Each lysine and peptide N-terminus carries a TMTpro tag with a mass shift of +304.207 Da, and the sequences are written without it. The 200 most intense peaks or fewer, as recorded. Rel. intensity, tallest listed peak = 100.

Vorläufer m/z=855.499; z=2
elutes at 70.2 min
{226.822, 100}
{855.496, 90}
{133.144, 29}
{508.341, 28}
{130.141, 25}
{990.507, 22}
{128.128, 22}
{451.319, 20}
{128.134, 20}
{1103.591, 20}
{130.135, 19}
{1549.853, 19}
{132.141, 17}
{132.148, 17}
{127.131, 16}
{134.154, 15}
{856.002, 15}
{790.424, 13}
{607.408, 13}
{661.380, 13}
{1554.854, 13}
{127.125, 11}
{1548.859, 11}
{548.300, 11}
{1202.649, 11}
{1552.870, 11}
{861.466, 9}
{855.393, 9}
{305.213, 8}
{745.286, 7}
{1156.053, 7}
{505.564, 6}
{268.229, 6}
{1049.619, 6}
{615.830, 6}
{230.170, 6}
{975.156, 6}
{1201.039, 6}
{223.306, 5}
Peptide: GDALEAEIVGK
Chance of being right: 99%
Modifications: only the fixed ones
Protein match: Fumarylacetoacetase-like C-terminal domain-containing protein (Bd1253, Q6MNK0)
Taxon: Bdellovibrio bacteriovorus
Neutral mass: 1708.983 Da
Order not shown by the fragments: G1-A3
Fragment matches: 451.319 is y1 | 508.341 is y2 | 607.408 is y3 | 1049.619 is y7 | 548.300 is b3 | 661.380 is b4 | 790.424 is b5 | 861.466 is b6 | 990.507 is b7 | 1103.591 is b8 | 1202.649 is b9 | 855.496 is precursor(2+) | 305.213 is whole tag | 127.125 is reporter ion | 127.131 is reporter ion | 128.128 is reporter ion | 128.134 is reporter ion | 130.135 is reporter ion | 130.141 is reporter ion | 132.141 is reporter ion | 132.148 is reporter ion | 133.144 is reporter ion | 134.154 is reporter ion | 856.002 is precursor(2+) M+1

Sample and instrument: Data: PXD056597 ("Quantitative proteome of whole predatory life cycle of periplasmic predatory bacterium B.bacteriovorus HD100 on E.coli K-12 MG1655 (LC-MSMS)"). Derived from Bdellovibrio bacteriovorus HD100. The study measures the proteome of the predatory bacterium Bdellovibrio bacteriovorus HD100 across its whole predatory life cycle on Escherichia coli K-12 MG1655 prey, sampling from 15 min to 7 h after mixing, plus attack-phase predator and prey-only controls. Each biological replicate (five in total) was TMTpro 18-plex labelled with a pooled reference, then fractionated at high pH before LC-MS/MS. Experimental condition: strain: HD100 and K-12 MG1655; material: cell pellet; genotype: wild type; medium: Ca/HEPES buffer. enzyme=trypsin. Acquisition was done on Orbitrap Fusion Lumos.